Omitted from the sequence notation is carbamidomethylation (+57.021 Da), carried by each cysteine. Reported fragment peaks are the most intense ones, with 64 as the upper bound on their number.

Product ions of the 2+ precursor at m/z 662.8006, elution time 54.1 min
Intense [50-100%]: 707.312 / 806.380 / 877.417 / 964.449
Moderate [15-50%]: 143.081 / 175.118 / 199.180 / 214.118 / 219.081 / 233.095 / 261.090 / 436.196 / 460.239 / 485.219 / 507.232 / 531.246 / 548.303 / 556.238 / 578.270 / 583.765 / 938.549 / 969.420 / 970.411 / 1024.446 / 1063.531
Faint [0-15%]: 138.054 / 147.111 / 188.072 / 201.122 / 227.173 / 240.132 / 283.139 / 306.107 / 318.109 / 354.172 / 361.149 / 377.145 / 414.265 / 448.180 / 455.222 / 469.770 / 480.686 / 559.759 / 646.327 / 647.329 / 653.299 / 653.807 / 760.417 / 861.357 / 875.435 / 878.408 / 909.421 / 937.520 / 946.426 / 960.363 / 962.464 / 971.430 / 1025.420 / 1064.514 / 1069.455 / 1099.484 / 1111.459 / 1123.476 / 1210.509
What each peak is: y9 = 964.449 | y7 = 806.380 | y6 = 707.312 | y8 = 877.417 | y5 = 578.270 | b3 = 214.118 | y1 = 175.118 | y4 = 507.232 | b2 = 143.081 | AM(ox) internal = 219.081 | y3 = 436.196 | b4 = 361.149 | b5 = 448.180 | b6-CH4SO = 455.222 | AAM(ox)S internal = 377.145
Proposed sequence: AAAM(ox)SAVEAATCR
Reliability: high
Modified residues: oxidation on M4
Chemical formula: C51H89N17O20S2
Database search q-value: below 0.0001

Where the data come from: The analysed material came from Cricetulus griseus. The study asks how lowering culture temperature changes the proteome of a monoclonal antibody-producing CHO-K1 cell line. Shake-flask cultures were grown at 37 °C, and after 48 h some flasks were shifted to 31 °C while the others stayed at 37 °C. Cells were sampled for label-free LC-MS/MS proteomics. The sample: strain: CHO-K1 (monoclonal antibody producing); material: cells; medium: SFM-II; treatment: 37 °C (no shift). Peptides were generated by digestion with trypsin. Instrument = Orbitrap Eclipse; fragmentation = HCD.